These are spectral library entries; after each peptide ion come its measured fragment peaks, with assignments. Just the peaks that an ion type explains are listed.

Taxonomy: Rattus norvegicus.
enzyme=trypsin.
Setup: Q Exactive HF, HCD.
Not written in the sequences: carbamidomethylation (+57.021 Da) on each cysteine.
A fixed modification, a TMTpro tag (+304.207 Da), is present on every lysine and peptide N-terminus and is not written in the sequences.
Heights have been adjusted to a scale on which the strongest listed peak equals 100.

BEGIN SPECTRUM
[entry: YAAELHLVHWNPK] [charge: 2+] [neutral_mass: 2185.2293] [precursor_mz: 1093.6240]
Peak m/z	Rel. Int. [%]	annotation
223.156	2	internal-LH-CO
237.135	5	internal-VH
251.151	6	internal-LH
296.151	4	internal-HW-CO
305.215	16	whole tag
324.146	5	internal-HW
350.219	6	internal-HLV
364.235	3	internal-LHL
380.193	3	internal-ELH
423.215	3	internal-VHW
438.189	6	internal-HWN
440.284	12	a1
451.320	24	y1
468.278	27	b1
495.273	11	b6^2+
511.321	2	a2
530.363	2	y2-H2O
537.258	3	internal-VHWN
539.316	21	b2
548.373	100	y2
551.815	5	b7^2+
552.317	6	b7^2+ M+1
582.358	3	a3
601.349	3	b8^2+
610.353	19	b3
644.407	3	y3-H2O
645.388	3	y3-NH3
662.417	17	y3
711.400	8	a4
739.396	54	b4
824.485	5	a5
848.496	6	y4
852.480	45	b5
961.544	13	a6
985.554	7	y5
989.539	34	b6
1074.628	5	a7
1102.623	13	b7
1103.626	14	b7 M+1
1201.691	9	b8
1202.694	9	b8 M+1
1310.755	2	a9
1338.748	2	b9
END SPECTRUM
Probability: 0.99

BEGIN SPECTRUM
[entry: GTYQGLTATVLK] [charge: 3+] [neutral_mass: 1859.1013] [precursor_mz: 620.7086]
Peak m/z	Rel. Int. [%]	annotation
136.076	61	imm. Y
145.097	14	internal-TA-CO
155.082	8	internal-TA-H2O
173.092	12	internal-TA
173.129	10	internal-TV-CO
183.113	10	internal-TV-H2O
197.128	8	internal-LT-H2O
201.123	10	internal-TV
215.139	11	internal-LT
254.150	23	internal-GLT-H2O
272.160	9	internal-GLT
305.214	50	whole tag
362.236	16	b1
445.273	11	b2-H2O
451.320	100	y1
463.283	47	b2
564.404	95	y2
598.352	13	a3
626.347	53	b3
663.473	11	y3
726.411	7	a4
754.406	47	b4
764.520	11	y4
794.399	8	b5-NH3
811.427	100	b5
896.516	9	a6
924.511	21	b6
END SPECTRUM
Probability: 0.99